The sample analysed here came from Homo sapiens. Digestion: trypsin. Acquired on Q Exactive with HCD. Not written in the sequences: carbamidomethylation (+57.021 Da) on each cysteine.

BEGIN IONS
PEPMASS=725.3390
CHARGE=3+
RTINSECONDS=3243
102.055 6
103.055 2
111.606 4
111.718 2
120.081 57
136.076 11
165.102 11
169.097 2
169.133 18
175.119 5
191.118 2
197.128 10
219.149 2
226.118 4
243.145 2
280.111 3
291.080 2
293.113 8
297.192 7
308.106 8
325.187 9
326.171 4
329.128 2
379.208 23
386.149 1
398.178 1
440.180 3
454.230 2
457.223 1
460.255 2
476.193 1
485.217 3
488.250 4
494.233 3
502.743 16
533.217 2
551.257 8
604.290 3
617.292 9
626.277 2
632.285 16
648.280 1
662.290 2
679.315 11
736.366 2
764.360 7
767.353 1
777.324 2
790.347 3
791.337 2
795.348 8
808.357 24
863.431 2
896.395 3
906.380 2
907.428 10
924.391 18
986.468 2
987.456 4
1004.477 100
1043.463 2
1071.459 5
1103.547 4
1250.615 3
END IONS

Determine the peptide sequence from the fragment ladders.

Taking the precursor at m/z 725.3390 with its charge of 3+, we get a neutral mass of 2172.995 Da.

Starting from water plus a proton (19.018), the y series reads from the C-terminus:
y1 175.119: +156.101 = R
y3 379.208: +204.089 = possibly F + G (order not shown)
y4 494.233: +115.025 = D
y5 551.257: +57.024 = G
y6 679.315: +128.058 = Q
y7 808.357: +129.042 = E
y8 907.428: +99.071 = V
y9 1004.477: +97.049 = P
y10 1103.547: +99.070 = V
y11 1250.615: +147.068 = F
Beyond the last y ion, up to the whole peptide (MH+): 923.39 = a stretch of undetermined residues

b ladder, read from the N-terminal end, beginning with a proton (1.007):
b2 308.106: +307.099 = possibly C(+57.02) + F (order not shown)
b4 476.193: +168.087 = possibly A + P (order not shown)
b5 533.217: +57.024 = G
b6 632.285: +99.068 = V
b7 795.348: +163.063 = Y
b8 924.391: +129.043 = E
b9 1071.459: +147.068 = F

These singly charged ions give only part of the sequence: {307.099}{168.087}GVYEFVPVEQGD{204.089}R.

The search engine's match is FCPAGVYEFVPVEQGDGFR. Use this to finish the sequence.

Gap 307.099 -> FC[+57.0215] (307.099)
Gap 168.087 -> PA (168.090)
Gap 204.089 -> GF (204.090)
Whole peptide: calculated 2172.994 Da, measured 2172.995.

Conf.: confident
Fragment annotation: 175.12 -> y1, 379.21 -> y3, 494.23 -> y4, 551.26 -> y5, 679.32 -> y6, 808.36 -> y7, 907.43 -> y8, 1004.48 -> y9, 502.74 -> y9^2+, 1103.55 -> y10, 1250.62 -> y11, 308.11 -> b2, 476.19 -> b4, 533.22 -> b5, 632.29 -> b6, 795.35 -> b7, 924.39 -> b8, 1071.46 -> b9, 662.29 -> y6-NH3, 790.35 -> y7-H2O, 791.34 -> y7-NH3, 986.47 -> y9-H2O, 987.46 -> y9-NH3, 617.29 -> y11-NH3^2+, 906.38 -> b8-H2O, 280.11 -> a2, 604.29 -> a6, 767.35 -> a7, 896.40 -> a8, 1043.46 -> a9, 169.10 -> int(PA), 169.13 -> int(VP-CO), 197.13 -> int(VP), 226.12 -> int(PAG), 293.11 -> int(YE), 325.19 -> int(PAGV), 326.17 -> int(PVE), 329.13 -> int(CPA), 386.15 -> int(CPAG), 440.18 -> int(YEF), 454.23 -> int(PVEQ), 488.25 -> int(PAGVY), 626.28 -> int(PVEQGD), 102.06 -> Imm-E, 120.08 -> Imm-F, 136.08 -> Imm-Y